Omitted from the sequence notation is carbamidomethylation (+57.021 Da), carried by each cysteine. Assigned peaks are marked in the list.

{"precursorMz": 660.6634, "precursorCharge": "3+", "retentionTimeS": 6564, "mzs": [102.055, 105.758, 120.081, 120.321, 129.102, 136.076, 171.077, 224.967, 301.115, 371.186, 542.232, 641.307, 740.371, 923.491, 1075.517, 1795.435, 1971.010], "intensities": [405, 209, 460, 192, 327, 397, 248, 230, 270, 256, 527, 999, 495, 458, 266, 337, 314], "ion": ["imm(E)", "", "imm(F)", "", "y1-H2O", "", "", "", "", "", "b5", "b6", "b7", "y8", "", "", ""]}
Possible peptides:
* HGAEFVVESTGVFTDKEK (60%)

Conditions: Sample: Physcomitrium patens. Experimental condition: material: protonema; treatment: high light; time: 1 h; mixed genotypes: wild type background (plastid roGFP2 sensor line) and gr1 knockout. Protease for the digest: trypsin. The peptide ions were fragmented by HCD; the mass spectrometer was Q Exactive.